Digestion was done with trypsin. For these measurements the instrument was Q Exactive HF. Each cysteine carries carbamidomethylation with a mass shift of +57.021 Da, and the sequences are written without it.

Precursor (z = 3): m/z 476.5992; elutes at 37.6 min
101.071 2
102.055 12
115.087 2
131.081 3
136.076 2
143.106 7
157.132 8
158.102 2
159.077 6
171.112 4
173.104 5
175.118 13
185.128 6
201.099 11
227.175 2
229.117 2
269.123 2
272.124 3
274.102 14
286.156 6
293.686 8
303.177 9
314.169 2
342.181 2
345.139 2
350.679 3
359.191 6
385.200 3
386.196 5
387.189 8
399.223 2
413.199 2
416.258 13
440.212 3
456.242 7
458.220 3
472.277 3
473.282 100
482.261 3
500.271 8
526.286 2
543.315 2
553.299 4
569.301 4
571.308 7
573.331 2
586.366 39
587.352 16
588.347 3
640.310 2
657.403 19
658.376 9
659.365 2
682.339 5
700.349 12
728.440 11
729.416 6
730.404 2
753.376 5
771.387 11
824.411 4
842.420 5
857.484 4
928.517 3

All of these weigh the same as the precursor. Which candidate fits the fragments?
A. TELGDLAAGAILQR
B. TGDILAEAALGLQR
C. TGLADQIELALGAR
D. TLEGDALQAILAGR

(B)
Tally of matched b and y ions: 7 for A, 18 for B, 6 for C and 5 for D.

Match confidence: secure
Identified fragments: {"y1": 175.118, "y2": 303.177, "y3": 416.258, "y4": 473.282, "y5": 586.366, "y5²⁺": 293.686, "y6": 657.403, "y7": 728.440, "y8": 857.484, "y9": 928.517, "b2": 159.077, "b3": 274.102, "b4": 387.189, "b5": 500.271, "b6": 571.308, "b7": 700.349, "b8": 771.387, "b9": 842.420, "b5-H2O": 482.261, "b6-H2O": 553.299, "b7-H2O": 682.339, "b8-H2O": 753.376, "b9-H2O": 824.411, "a2": 131.081, "a4": 359.191, "a5": 472.277, "a6": 543.315, "LA-CO internal": 157.132, "LG internal": 171.112, "LA internal": 185.128, "IL internal": 227.175, "DI internal": 229.117, "AEA internal": 272.124, "LAE internal": 314.169, "GDIL internal": 399.223, "imm. Q": 101.071, "imm. E": 102.055}